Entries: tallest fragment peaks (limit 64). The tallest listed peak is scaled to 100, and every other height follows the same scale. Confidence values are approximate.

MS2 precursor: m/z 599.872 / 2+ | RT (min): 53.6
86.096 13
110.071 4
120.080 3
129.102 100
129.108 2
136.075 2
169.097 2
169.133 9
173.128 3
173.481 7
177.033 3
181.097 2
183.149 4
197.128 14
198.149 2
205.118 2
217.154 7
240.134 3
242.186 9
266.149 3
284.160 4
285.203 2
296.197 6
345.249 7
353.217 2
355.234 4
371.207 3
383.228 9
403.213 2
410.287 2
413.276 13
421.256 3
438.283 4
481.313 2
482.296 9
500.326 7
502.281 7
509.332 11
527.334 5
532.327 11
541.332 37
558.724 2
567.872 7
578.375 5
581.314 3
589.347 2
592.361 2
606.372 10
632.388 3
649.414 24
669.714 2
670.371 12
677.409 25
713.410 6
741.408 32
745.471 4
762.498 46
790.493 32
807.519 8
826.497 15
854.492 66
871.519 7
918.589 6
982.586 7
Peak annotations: {"854.492": "b8", "541.332": "b10²⁺", "790.493": "b8-CH4SO", "741.408": "b7", "677.409": "b7-CH4SO", "826.497": "a8", "86.096": "L/I immonium", "670.371": "b6", "532.327": "b10-H2O²⁺", "606.372": "b6-CH4SO", "502.281": "b4", "567.872": "p-CH4SO²⁺", "217.154": "y2", "345.249": "y3", "982.586": "b9", "713.410": "a7", "296.197": "VVP internal", "918.589": "b9-CH4SO", "438.283": "b4-CH4SO", "371.207": "b7²⁺", "240.134": "PAA internal", "353.217": "PAAL internal", "481.313": "PAALK internal", "403.213": "b3"}
Interpretation: RM(ox)VVPAALKVV 99%
PTMs: oxidation on M2 | Theoretical neutral mass: 1197.7267 Da | Matched intensity: 48% | Cleavages seen: 7 of 10 | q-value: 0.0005 | Order not fixed by the main ion series: R1-V3, P5-A6

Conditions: Sample species: Homo sapiens. Sample details: run type: fraction series; strain: SK-N-MC expressing HLA-A*02:01; material: cells; health: Ewing sarcoma; treatment: interferon gamma; dose: 100 IU/mL; time: 24 h; extract: HLA class I peptides (bb7.2 immunoprecipitation); fraction: 4. The experiment did not involve protease digestion of the sample. Which instrument and fragmentation? Orbitrap Fusion and HCD.